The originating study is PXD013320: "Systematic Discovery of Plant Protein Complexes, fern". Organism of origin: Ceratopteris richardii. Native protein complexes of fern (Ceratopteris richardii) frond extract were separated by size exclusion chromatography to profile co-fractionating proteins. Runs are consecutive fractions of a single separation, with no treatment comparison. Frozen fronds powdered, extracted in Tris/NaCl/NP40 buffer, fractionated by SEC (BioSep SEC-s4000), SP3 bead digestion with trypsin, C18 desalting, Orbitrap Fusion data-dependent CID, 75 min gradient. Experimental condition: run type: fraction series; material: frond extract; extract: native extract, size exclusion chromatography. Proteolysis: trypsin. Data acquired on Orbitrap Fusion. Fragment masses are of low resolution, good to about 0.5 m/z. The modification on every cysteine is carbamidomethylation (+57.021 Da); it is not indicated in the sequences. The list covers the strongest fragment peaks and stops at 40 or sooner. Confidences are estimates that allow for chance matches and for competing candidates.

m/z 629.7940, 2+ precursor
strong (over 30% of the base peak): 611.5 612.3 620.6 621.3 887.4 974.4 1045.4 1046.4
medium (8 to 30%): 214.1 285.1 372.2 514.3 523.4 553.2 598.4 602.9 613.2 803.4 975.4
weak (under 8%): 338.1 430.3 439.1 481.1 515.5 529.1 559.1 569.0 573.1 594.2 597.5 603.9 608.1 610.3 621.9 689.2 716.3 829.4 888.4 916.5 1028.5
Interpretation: NVASGNYNTYR
Probability: 0.99
Modified residues: none | Chemical formula: C53H79N17O19 | Calculated monoisotopic mass: 1257.5738 Da | Precursor mass error: -0.3 ppm | Explained intensity: 63% | Cleavages seen: 7 of 10 | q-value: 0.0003 | Protein match: Pectinesterase (KP509_16G076000, A0A8T2T3R1) | Location: 382-392 | Taxon: Ceratopteris richardii | Measured neutral mass: 1257.573 Da | Order taken from the database: N1-V2, G5-N6, Y10-R11
Annotated peaks:
214.1	b2
285.1	b3
338.1	y2
372.2	b4
439.1	y3
514.3	y9-H2O++
523.4	y9++
553.2	y4
620.6	p-H2O++
689.2	b7-NH3
716.3	y5
803.4	b8-NH3
887.4	y7
888.4	y7 iso1
974.4	y8
975.4	y8 iso1
1028.5	y9-NH3
1045.4	y9
1046.4	y9 iso1